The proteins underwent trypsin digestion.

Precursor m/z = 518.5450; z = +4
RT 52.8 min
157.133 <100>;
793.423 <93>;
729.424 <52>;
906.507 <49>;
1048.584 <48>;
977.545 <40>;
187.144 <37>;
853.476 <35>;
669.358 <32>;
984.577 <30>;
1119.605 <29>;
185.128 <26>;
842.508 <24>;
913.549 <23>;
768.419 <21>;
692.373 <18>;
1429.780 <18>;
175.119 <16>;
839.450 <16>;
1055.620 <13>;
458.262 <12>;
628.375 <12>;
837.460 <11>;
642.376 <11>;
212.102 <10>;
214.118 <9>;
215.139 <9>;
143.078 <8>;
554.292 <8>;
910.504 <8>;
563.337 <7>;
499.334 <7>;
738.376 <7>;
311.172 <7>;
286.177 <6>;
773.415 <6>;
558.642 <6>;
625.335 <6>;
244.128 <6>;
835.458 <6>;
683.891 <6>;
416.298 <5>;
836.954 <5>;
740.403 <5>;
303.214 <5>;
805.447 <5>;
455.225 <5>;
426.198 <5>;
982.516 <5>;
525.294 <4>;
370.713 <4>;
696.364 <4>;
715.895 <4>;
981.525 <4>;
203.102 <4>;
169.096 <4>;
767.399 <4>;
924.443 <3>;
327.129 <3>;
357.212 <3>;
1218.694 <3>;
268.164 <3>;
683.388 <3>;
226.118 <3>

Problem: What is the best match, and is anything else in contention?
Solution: AITIKDPNVAAAITEM(+15.99)IKR
Estimated confidence: firm
Also possible: -

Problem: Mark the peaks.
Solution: 175.119: y1, 303.214: y2, 416.298: y3, 563.337: y4, 692.373: y5, 793.423: y6, 906.507: y7, 977.545: y8, 1048.584: y9, 1218.694: y11, 1429.780: y13, 836.954: y15++, 185.128: b2, 286.177: b3, 642.376: b6, 853.476: b8, 499.334: y4-CH4SO, 628.375: y5-CH4SO, 729.424: y6-CH4SO, 842.508: y7-CH4SO, 913.549: y8-CH4SO, 984.577: y9-CH4SO, 1055.620: y10-CH4SO, 268.164: b3-H2O, 835.458: b8-H2O, 157.133: a2, 187.144: internal IT-CO, 212.102: internal PN, 214.118: internal NV, 215.139: internal IT, 244.128: internal KD, 311.172: internal PNV, 327.129: internal DPN, 357.212: internal IKD, 426.198: internal DPNV, 455.225: internal KDPN, 458.262: internal TIKD

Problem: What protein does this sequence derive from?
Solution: Lon protease homolog, mitochondrial (PIM1, A0A8S9A5D7), residues 182 to 200.

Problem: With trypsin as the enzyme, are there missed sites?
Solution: missed=2; after K5 and K18.

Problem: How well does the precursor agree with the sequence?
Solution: Taking 518.5450 as the calculated m/z, the error equals +0.1 ppm.